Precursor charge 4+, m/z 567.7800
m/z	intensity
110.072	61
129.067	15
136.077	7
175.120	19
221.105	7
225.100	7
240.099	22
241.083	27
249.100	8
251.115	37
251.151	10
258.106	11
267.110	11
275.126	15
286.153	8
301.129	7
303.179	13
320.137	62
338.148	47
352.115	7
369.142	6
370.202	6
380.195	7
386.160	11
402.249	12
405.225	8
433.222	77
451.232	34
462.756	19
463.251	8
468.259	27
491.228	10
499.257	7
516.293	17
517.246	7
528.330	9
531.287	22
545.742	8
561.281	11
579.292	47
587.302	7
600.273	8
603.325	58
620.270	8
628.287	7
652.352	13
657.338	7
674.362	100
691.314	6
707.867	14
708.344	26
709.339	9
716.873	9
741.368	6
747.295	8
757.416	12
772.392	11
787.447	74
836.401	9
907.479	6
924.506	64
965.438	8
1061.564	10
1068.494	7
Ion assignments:
110.07 → immonium H
175.12 → y1
225.10 → HS internal
249.10 → EH-18 internal
251.12 → b2
251.15 → HL internal
267.11 → EH internal
275.13 → HH internal
286.15 → y2-17
303.18 → y2
320.14 → b3-18
338.15 → b3
380.20 → IEH internal
402.25 → y3
433.22 → b4-18
451.23 → b4
462.76 → y8^2
499.26 → LQEQ internal
516.29 → y4
531.29 → y9^2
561.28 → b5-18
579.29 → b5
603.33 → y5
652.35 → y11^2
657.34 → y6-17
674.36 → y6
691.31 → b6-17
707.87 → y12-18^2
716.87 → y12^2
772.39 → y13-17^2
787.45 → y7
836.40 → b7
907.48 → y8-17
924.51 → y8
965.44 → b8
1061.56 → y9
Candidate sequences:
* [Acetyl]-AHSLQEQEIEHHLASNVQR	high, 90%
Calculated monoisotopic mass: 2267.1043 Da; Explained intensity: 76%; Backbone bonds with an ion: 15 of 18; Protein match: Coiled-coil domain-containing protein 50 (CCDC50, Q8IVM0); Protein's organism: Homo sapiens; Order not fixed by the main ion series: A1-H2, E6-Q7, I9-E10

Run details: This one is from Homo sapiens. The spectra were recorded with HCD fragmentation.